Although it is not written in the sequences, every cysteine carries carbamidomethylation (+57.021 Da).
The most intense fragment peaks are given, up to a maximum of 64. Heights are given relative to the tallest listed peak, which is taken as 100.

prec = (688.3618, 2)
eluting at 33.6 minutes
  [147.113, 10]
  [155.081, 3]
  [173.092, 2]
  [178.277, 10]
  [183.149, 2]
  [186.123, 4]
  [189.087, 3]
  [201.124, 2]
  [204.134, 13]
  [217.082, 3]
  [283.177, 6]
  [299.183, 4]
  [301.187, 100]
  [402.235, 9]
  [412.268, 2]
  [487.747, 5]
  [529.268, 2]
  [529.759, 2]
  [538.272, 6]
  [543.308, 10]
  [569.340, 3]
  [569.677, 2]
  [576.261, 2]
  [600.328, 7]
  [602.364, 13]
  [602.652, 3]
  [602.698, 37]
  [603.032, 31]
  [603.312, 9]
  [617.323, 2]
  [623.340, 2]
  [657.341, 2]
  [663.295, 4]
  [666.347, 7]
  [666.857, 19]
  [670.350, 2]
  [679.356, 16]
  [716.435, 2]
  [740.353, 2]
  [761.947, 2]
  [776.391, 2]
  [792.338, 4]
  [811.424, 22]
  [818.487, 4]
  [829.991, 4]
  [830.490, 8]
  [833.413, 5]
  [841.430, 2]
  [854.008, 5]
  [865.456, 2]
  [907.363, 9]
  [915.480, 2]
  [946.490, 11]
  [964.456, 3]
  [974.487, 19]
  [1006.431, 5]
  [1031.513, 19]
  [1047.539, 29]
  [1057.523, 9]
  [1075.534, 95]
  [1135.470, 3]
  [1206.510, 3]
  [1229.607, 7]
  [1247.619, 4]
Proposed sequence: [Carbamyl]-VRIMGPNYTPGK
Confidence in the match: likely
Fragment assignments: {"y1": 147.113, "internal-GP": 155.081, "y2-H2O": 186.123, "y2": 204.134, "y3-H2O": 283.177, "b2": 299.183, "y3": 301.187, "y4": 402.235, "b3": 412.268, "b8++": 487.747, "b9-H2O++": 529.268, "b9-NH3++": 529.759, "b9++": 538.272, "b4": 543.308, "b5": 600.328, "y11++": 617.323, "precursor-H2O++": 679.356, "y7": 776.391, "b7": 811.424, "y8": 833.413, "a8": 946.490, "y9": 964.456, "b8": 974.487, "a9": 1047.539, "b9-H2O": 1057.523, "b9": 1075.534, "b11": 1229.607}

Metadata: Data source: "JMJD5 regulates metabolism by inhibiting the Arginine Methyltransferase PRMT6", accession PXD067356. Species listed for the study: Homo sapiens and Mus musculus. Experimental condition: genotype: JMJD5 wild type. Digestion of the proteins employed trypsin. Precursors were fragmented using HCD; instrument: Orbitrap Fusion Lumos.